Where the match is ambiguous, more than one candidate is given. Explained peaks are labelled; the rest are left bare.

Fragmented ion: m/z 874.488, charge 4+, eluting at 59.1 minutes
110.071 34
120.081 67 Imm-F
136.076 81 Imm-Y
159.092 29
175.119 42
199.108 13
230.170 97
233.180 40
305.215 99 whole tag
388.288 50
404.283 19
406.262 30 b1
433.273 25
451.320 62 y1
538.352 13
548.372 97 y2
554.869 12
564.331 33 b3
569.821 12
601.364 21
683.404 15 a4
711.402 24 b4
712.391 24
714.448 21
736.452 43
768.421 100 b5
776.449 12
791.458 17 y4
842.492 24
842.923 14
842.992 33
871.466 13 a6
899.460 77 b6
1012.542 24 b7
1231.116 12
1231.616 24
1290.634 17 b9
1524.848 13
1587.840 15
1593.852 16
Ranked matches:
1. [+304.2071]-TTGFGMIYDSLDYAK[+304.2071]K[+304.2071]NEPK[+304.2071] (confidence 99%)
Modified residues: a TMTpro tag on the N-terminus, a TMTpro tag on K15, a TMTpro tag on K16 and a TMTpro tag on K20; Molecular formula: C134[13C]28H256N28[15N]8O45S; Calculated mass: 3493.9273 Da; Backbone bonds with an ion: 10 of 19; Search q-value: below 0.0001; Protein: Small ribosomal subunit protein eS24 (RPS24, P62847); Stretches of unproven order: T2-G3, Y8-D9, S10-K16, N17-E18

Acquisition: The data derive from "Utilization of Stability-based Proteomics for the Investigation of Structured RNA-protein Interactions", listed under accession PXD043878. Sampled organism(s): Homo sapiens. Recorded for this sample: strain: LNCaP; material: nuclear lysate. The proteins were cleaved with trypsin. Instrument: Orbitrap Exploris 480 (fragmentation by HCD).